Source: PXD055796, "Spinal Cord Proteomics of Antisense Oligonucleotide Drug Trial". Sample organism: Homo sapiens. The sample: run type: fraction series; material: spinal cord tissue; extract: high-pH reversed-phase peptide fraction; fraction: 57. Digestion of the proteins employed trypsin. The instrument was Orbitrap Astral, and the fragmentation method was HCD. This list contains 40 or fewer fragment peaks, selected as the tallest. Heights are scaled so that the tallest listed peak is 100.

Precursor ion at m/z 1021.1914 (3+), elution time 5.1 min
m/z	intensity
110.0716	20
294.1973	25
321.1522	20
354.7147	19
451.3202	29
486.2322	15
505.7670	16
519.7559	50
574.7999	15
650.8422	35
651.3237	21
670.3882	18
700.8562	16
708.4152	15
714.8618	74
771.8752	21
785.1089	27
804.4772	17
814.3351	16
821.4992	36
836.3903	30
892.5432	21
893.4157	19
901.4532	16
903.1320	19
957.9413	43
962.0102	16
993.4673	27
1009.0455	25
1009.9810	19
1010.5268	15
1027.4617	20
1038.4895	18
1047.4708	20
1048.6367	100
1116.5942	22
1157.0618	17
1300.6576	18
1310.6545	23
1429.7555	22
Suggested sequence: [+304.2071]-HIDC[+57.0215]AHVYQNENEVGVAIQEK[+304.2071]
Probability correct: 99%
Alternatives: nothing close
Modifications: a TMTpro tag on the N-terminus, carbamidomethylation on C4 and a TMTpro tag on K21; Molecular formula: C120[13C]14H211N33[15N]4O42S; Calculated monoisotopic mass: 3060.5584 Da; Matched intensity: 60%; Bonds covered: 16 of 20; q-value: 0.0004; Protein: Aldo-keto reductase family 1 member B1 (AKR1B1, P15121); Stretches of unproven order: I2-D3, V7-Y8, G15-V16, Q19-E20
Marked peaks: 451.3202 y1 | 708.4152 y3 | 354.7147 y3++ | 821.4992 y4 | 892.5432 y5 | 1048.6367 y7 | 1116.5942 y17++ | 1310.6545 y20++ | 670.3882 b3 | 901.4532 b5 | 519.7559 b6++ | 1300.6576 b8 | 714.8618 b9++ | 771.8752 b10++ | 836.3903 b11++ | 893.4157 b12++ | 957.9413 b13++ | 804.4772 y4-NH3 | 1027.4617 b15-NH3++ | 110.0716 Imm-H